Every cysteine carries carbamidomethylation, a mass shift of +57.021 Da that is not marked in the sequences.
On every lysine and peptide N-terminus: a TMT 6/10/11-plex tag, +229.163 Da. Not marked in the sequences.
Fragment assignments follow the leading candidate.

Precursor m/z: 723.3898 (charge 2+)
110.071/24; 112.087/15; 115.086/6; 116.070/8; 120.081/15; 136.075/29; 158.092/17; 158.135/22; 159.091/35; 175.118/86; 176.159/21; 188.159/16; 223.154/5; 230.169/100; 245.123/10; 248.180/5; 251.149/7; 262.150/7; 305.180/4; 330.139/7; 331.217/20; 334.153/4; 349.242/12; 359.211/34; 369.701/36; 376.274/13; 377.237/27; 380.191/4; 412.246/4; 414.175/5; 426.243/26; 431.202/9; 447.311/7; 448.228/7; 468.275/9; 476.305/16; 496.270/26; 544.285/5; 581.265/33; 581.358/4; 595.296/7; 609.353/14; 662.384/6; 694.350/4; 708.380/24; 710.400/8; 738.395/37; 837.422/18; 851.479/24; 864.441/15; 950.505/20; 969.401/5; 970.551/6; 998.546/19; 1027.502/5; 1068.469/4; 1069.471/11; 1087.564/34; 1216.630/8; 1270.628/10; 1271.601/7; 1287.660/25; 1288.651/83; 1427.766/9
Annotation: y1 +R 175.118, y2 +S 262.150, y3 +W 448.228, y4 +F 595.296, y5 +L 708.380, y6 +E 837.422, y7 +L 950.505, y8 +H 1087.564, y8²⁺ 544.285, b1 +E 359.211, b2 +H 496.270, b3 +L 609.353, b4 +E 738.395, b4²⁺ 369.701, b5 +L 851.479, b5²⁺ 426.243, b6 +F 998.546, y1-NH3 158.092, y2-NH3 245.123, y3-NH3 431.202, a1 331.217, a2 468.275, a3 581.358, a4 710.400, a6 970.551, HL-CO internal 223.154, HL internal 251.149, FW internal 334.153, HLE internal 380.191, immonium H 110.071, immonium R-NH3 112.087, immonium F 120.081, immonium W 159.091, cleaved tag 230.169
Candidate sequences:
#1 EHLELFWSR (prob. 0.99)
PTMs: only the fixed ones | Mass error: -1.1 ppm | Matched intensity: 63% | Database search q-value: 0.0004 | Protein match: Clathrin heavy chain (NEMVEDRAFT_v1g163153, A7RVC0) | Protein positions: 1335-1343 | Order not fixed by the main ion series: none

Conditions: The material is from Nematostella vectensis. The sample: material: decellularized mesoglea (extracellular matrix). enzyme=trypsin. MS used: Q Exactive.